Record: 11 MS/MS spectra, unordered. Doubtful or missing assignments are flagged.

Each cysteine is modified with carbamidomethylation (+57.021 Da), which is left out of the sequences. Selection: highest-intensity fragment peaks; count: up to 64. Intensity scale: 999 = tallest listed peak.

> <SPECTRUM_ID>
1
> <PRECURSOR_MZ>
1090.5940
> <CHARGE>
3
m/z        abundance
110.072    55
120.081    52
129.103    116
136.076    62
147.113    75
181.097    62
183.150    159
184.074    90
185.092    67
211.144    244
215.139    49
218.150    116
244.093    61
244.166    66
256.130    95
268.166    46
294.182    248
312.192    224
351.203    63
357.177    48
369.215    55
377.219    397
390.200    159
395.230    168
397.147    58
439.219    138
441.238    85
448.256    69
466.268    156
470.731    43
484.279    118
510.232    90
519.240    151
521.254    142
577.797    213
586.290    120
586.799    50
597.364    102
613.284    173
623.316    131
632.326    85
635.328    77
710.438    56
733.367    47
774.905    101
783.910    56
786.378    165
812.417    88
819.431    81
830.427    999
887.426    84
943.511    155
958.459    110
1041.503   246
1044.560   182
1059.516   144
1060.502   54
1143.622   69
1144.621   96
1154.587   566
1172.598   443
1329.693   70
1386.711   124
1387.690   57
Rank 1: HGSDILYTATIPLTTAILGGEVTIPTLEGDAK via the M+2 peak, 99%
What each peak is: imm. H = 110.07, y1-H2O = 129.10, imm. Y = 136.08, y1 = 147.11, internal-IP-CO = 183.15, internal-IP = 211.14, internal-TI = 215.14, y2 = 218.15, internal-GGE = 244.09, internal-TIP-H2O = 294.18, internal-TIP = 312.19, internal-LGGE = 357.18, y4 = 390.20, b4 = 397.15, internal-PTLE = 441.24, b9-H2O++ = 470.73, internal-PLTTA = 484.28, b5 = 510.23, y5 = 519.24, b10-H2O++ = 521.25, b11-H2O++ = 577.80, b11++ = 586.80, internal-PLTTAI = 597.36, internal-PTLEGD = 613.28, b6 = 623.32, y6 = 632.33, b12++ = 635.33, y7 = 733.37, b15-H2O++ = 783.91, b7 = 786.38, y8-H2O = 812.42, b16-H2O++ = 819.43, y8 = 830.43, b8 = 887.43, y9 = 943.51, b9 = 958.46, b10-H2O = 1041.50, y10 = 1044.56, b10 = 1059.52, y11 = 1143.62, y11 isotope = 1144.62, b11-H2O = 1154.59, b11 = 1172.60, y13 = 1329.69, y14 = 1386.71

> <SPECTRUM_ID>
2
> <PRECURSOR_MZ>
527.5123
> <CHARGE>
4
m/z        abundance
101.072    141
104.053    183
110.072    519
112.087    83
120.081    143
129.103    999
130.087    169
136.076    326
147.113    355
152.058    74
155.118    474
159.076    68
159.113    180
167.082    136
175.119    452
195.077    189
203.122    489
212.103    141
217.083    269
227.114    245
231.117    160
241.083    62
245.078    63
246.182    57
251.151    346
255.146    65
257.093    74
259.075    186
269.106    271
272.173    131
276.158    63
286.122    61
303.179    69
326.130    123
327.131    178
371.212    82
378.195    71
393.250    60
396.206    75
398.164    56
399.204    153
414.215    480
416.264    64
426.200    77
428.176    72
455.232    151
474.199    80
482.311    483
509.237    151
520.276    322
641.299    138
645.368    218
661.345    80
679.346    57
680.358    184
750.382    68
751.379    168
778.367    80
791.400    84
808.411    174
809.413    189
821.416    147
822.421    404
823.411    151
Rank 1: SRPGGADGSTSSDGTKYPLPR via the M+1 peak, 90%
What each peak is: imm. R-NH3 = 112.09, imm. Y = 136.08, y1 = 175.12, internal-PGG = 212.10, b2-NH3 = 227.11, y2-NH3 = 255.15, y2 = 272.17, internal-PGGAD = 398.16, b5 = 455.23, y4 = 482.31, b6-NH3 = 509.24, b7 = 641.30, y5 = 645.37, y12++ = 661.35

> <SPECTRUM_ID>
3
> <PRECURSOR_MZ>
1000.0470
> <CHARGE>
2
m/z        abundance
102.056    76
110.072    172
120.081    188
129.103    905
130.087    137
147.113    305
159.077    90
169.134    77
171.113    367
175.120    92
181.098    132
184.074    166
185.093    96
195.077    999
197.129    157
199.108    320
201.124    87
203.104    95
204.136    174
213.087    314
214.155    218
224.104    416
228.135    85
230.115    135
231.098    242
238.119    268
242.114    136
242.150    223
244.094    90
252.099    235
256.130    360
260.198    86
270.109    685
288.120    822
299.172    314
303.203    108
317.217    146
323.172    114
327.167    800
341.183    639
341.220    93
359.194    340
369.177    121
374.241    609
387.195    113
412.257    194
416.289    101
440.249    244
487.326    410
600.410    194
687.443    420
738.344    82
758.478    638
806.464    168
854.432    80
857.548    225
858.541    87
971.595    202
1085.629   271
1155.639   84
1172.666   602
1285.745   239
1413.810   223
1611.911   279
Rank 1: ETGVPTGALSNNVASLLGGIK via the M+1 peak, 99%
What each peak is: a1 = 102.06, y1-H2O = 129.10, y1-NH3 = 130.09, y1 = 147.11, internal-TG = 159.08, internal-VP-CO = 169.13, internal-VA = 171.11, internal-PT-H2O = 181.10, internal-VP = 197.13, internal-PT = 199.11, internal-LS = 201.12, a2 = 203.10, b2-H2O = 213.09, internal-LGG = 228.14, internal-TGA = 230.12, b2 = 231.10, internal-PTG-H2O = 238.12, internal-GAL = 242.15, internal-PTG = 256.13, y2 = 260.20, b3-H2O = 270.11, b3 = 288.12, y3 = 317.22, internal-PTGA = 327.17, internal-LLGG = 341.22, b4-H2O = 369.18, y4 = 374.24, internal-PTGAL = 440.25, y5 = 487.33, y6 = 600.41, y7 = 687.44, y8 = 758.48, y17++ = 806.46, y9 = 857.55, y10 = 971.60, y11 = 1085.63, y12-NH3 = 1155.64, y12 = 1172.67, y13 = 1285.75, y15 = 1413.81, y17 = 1611.91

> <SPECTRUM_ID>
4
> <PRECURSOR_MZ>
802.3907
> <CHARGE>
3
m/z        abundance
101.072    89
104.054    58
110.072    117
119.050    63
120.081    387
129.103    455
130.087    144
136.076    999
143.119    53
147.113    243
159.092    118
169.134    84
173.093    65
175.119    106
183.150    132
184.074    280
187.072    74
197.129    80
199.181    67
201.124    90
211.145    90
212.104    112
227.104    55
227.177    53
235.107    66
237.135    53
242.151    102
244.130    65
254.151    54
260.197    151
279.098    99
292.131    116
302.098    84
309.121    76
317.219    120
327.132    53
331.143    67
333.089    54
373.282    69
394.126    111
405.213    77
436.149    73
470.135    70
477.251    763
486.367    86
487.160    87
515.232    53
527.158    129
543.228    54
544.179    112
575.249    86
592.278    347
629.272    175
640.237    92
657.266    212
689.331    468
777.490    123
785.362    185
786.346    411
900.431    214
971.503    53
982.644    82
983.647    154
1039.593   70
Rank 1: KVEEDADIYDDADFYQLLLK via the M+2 peak, 90%
What each peak is: imm. Q = 101.07, imm. F = 120.08, y1-H2O = 129.10, y1-NH3 = 130.09, imm. Y = 136.08, y1 = 147.11, b2-NH3 = 211.15, y2 = 260.20, internal-DAD = 302.10, y3 = 373.28, internal-YDD = 394.13, internal-YQL = 405.21, y4 = 486.37, y6 = 777.49, b8 = 900.43, y8 = 1039.59

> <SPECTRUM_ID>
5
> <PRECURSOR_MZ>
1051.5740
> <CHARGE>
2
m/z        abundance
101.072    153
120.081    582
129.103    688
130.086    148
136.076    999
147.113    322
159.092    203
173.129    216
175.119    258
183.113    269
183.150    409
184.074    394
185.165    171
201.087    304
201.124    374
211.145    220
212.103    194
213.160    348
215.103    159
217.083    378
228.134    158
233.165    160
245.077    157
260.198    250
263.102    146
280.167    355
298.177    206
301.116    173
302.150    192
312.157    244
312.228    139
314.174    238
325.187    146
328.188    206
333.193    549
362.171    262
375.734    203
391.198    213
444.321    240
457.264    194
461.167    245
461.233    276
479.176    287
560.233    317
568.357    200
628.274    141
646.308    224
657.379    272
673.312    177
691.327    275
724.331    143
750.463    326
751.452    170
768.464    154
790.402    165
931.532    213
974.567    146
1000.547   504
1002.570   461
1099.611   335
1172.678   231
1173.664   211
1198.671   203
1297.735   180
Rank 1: LSEFDVLVVVGGNVNDAILK via the M+1 peak, 90%
What each peak is: imm. F = 120.08, y1-H2O = 129.10, y1-NH3 = 130.09, y1 = 147.11, a2 = 173.13, b2-H2O = 183.11, b2 = 201.12, y2 = 260.20, internal-NDA = 301.12, b3-H2O = 312.16, internal-VLV = 312.23, internal-DVL = 328.19, internal-FDV = 362.17, y4 = 444.32, internal-SEFD = 479.18, b6-H2O = 673.31, b6 = 691.33, y10 = 1000.55, b9 = 1002.57, y11 = 1099.61, y12 = 1198.67, y13 = 1297.74

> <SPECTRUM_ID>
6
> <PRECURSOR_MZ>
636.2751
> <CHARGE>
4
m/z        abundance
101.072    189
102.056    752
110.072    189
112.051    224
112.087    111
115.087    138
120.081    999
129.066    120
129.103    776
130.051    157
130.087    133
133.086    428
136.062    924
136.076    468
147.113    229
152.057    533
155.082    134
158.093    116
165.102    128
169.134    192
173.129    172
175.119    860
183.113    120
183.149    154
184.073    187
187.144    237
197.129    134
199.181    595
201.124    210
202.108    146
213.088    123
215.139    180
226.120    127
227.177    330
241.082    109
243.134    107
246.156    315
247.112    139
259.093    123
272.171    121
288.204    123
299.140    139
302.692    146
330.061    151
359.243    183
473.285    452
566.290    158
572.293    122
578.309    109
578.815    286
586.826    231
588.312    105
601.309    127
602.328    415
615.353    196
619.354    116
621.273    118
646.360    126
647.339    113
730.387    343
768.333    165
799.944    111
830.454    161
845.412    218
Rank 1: ILEDGTEELGDLS(+79.97)DEDGAENLAR via the M+1 peak, 55%; or ILEDGT(+79.97)EELGDLSDEDGAENLAR via the M+1 peak, 30%
What each peak is (best match): imm. E = 102.06, imm. R-NH3 = 112.09, y1-NH3 = 158.09, y1 = 175.12, a2 = 199.18, b2 = 227.18, y2 = 246.16, y3 = 359.24, y4 = 473.29, y5 = 602.33, y7 = 730.39, y8 = 845.41

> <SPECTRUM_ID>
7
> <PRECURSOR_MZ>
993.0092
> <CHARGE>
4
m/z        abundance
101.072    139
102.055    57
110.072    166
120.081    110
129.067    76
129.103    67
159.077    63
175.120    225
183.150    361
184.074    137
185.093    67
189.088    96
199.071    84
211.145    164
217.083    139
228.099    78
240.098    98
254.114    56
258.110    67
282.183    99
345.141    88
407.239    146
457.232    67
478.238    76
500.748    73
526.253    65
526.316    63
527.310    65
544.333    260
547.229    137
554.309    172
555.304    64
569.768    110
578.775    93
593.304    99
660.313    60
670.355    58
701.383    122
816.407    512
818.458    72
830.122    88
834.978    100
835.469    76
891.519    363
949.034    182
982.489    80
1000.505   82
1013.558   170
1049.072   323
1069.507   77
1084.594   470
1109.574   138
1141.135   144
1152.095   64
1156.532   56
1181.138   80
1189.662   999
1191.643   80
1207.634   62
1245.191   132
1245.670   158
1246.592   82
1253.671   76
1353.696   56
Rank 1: GVIHFFDPSSSASEQPIAAEDLSLVQEILNLDNVRR via the M+2 peak, 85%; or something unlisted, 15%
What each peak is: imm. Q = 101.07, imm. E = 102.06, imm. H = 110.07, imm. F = 120.08, a2 = 129.10, internal-SA = 159.08, y1 = 175.12, internal-PI-CO = 183.15, internal-PS = 185.09, internal-SE-CO = 189.09, internal-SE-H2O = 199.07, internal-PI = 211.15, internal-SE = 217.08, internal-EQ-H2O = 240.10, internal-EQ = 258.11, internal-PIA = 282.18, internal-SEQ = 345.14, b4 = 407.24, b8++ = 457.23, b9++ = 500.75, a5 = 526.32, y4-NH3 = 527.31, y4 = 544.33, internal-HFFD = 547.23, b5 = 554.31, b11-H2O++ = 578.78, b6 = 701.38, b7 = 816.41, y14++ = 834.98, y15++ = 891.52, y16++ = 949.03, b9-H2O = 982.49, b9 = 1000.51, y17++ = 1013.56, y18++ = 1049.07, b10-H2O = 1069.51, y19++ = 1084.59, y20++ = 1141.14, y21-NH3++ = 1181.14, y21++ = 1189.66, y22-NH3++ = 1245.19

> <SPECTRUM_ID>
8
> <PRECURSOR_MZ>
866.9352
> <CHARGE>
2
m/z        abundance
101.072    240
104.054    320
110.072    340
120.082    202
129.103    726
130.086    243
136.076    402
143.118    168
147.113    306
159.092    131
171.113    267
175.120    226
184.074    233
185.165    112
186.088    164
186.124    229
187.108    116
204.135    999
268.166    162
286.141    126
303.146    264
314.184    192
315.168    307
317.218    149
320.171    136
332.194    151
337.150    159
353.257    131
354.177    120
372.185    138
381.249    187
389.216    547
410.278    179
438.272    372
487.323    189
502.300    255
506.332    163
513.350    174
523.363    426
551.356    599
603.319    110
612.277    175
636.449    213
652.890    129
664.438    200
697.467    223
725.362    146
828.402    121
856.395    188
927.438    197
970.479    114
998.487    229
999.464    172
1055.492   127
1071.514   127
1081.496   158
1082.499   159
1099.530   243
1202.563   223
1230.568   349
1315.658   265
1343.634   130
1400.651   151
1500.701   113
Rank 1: YRYELMAATMLGQGK via the M+1 peak, 99%
What each peak is: imm. Q = 101.07, imm. M = 104.05, y1-H2O = 129.10, y1-NH3 = 130.09, imm. Y = 136.08, internal-LG-CO = 143.12, y1 = 147.11, internal-LG = 171.11, internal-GQ = 186.09, y2-H2O = 186.12, y2-NH3 = 187.11, y2 = 204.14, b2-NH3 = 303.15, y3-H2O = 314.18, y3-NH3 = 315.17, b2 = 320.17, y3 = 332.19, y4-NH3 = 372.19, y4 = 389.22, y5 = 502.30, b4 = 612.28, b5 = 725.36, b6 = 856.40, b7 = 927.44, a8 = 970.48, b8 = 998.49, b9-H2O = 1081.50, b9-NH3 = 1082.50, b9 = 1099.53, b10 = 1230.57, a11 = 1315.66, b11 = 1343.63, b12 = 1400.65

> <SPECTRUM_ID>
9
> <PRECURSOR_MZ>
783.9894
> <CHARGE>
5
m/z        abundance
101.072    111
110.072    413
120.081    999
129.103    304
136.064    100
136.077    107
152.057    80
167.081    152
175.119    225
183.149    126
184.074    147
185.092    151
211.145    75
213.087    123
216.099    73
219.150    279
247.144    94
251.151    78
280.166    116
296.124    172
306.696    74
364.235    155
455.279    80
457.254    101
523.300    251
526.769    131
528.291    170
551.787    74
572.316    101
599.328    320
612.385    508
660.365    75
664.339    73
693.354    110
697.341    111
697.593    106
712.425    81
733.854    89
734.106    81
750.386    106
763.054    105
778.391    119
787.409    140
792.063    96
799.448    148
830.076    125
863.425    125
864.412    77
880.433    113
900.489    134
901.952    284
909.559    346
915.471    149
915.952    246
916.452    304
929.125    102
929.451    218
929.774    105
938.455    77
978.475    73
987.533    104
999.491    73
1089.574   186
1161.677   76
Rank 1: VRPRPMSFMPQGGGGFGAPS(+79.97)PITTNPDTAPSIPIGLGR via the M+2 peak, 30%; or VRPRPMSFMPQGGGGFGAPSPITTNPDT(+79.97)APSIPIGLGR via the M+2 peak, 10%; or VRPRPMSFMPQGGGGFGAPSPITT(+79.97)NPDTAPSIPIGLGR via the M+2 peak, 5%; or VRPRPMSFMPQGGGGFGAPSPITTN(+0.98)PDT(+79.97)APSIPIGLGR via the M+1 peak, 5%; or something unlisted, 50%
What each peak is (best match): imm. Q = 101.07, b2-NH3++ = 120.08, y1 = 175.12, y6++ = 306.70, y9++ = 455.28, b9++ = 551.79, y6 = 612.39, b11++ = 664.34, b15++ = 778.39, b17++ = 880.43, y9 = 909.56, b18++ = 915.95, b18++ isotope = 916.45

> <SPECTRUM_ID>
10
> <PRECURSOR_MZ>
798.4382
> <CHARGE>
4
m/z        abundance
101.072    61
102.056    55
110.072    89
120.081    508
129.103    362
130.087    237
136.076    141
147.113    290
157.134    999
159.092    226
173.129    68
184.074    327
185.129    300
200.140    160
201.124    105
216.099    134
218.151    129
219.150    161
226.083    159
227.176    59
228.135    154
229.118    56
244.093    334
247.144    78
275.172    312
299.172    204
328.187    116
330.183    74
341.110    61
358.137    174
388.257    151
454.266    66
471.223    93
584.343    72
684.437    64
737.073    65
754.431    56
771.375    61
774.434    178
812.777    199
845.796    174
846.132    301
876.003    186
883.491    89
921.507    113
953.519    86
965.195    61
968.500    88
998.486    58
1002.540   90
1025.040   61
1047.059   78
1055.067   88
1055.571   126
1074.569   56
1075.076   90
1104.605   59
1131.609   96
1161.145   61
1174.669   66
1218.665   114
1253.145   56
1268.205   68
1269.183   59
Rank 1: AINENLVDLVWGDSRPPRPSEPVFLLGAK via the M+1 peak, 90%; or AINEN(+0.98)LVDLVWGDSRPPRPSEPVFLLGAK, 5%
What each peak is (best match): imm. E = 102.06, imm. F = 120.08, y1-H2O = 129.10, y1-NH3 = 130.09, y1 = 147.11, a2 = 157.13, imm. W = 159.09, b2 = 185.13, y2-H2O = 200.14, y2-NH3 = 201.12, internal-NE-CO = 216.10, y2 = 218.15, internal-VF-CO = 219.15, internal-NE-H2O = 226.08, internal-LL = 227.18, internal-IN = 228.14, internal-DL = 229.12, internal-NE = 244.09, internal-VF = 247.14, y3 = 275.17, b3 = 299.17, internal-LVD = 328.19, internal-NEN = 358.14, y4 = 388.26, internal-INEN = 471.22, y16+++ = 584.34, y14++ = 754.43, y21+++ = 774.43, y22+++ = 812.78, y23+++ = 845.80, y23+++ isotope = 846.13, y16++ = 876.00, y24+++ = 883.49, y25+++ = 921.51, y18-NH3++ = 953.52, y27+++ = 1002.54, y19++ = 1055.07, y19++ isotope = 1055.57, y20++ = 1104.61, y21++ = 1161.15, y22++ = 1218.67, y23++ = 1268.21

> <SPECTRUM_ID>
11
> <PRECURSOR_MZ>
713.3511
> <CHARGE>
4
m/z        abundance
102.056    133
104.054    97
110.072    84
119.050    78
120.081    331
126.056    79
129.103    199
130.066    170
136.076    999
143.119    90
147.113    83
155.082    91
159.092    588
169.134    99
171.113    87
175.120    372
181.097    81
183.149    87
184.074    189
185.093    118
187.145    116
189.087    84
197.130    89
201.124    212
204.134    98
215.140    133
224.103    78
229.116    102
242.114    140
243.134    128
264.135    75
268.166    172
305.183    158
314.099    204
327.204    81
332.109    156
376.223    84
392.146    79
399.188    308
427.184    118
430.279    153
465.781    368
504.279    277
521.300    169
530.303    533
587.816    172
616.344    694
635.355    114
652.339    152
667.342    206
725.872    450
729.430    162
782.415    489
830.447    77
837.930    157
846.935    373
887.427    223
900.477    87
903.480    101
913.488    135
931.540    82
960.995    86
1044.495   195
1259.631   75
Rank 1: KHGGPFLYMVEPSGLYWGYYGAATGK via the M+1 peak, 90%
What each peak is: imm. E = 102.06, imm. M = 104.05, imm. H = 110.07, imm. F = 120.08, y1-H2O = 129.10, imm. Y = 136.08, y1 = 147.11, imm. W = 159.09, y2 = 204.13, internal-PSG-H2O = 224.10, internal-PSG = 242.11, y3 = 305.18, y4 = 376.22, y6 = 504.28, y7 = 667.34, y9 = 887.43, b8 = 900.48, b11 = 1259.63

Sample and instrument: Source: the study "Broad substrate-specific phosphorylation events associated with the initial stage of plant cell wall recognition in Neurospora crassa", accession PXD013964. Source species: Neurospora crassa. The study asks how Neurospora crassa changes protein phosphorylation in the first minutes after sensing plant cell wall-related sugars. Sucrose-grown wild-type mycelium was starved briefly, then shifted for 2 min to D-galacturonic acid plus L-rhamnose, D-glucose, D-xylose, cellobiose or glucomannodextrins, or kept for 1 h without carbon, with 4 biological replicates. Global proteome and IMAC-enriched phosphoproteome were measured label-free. The sample was digested using trypsin. Acquisition instrument: Q Exactive.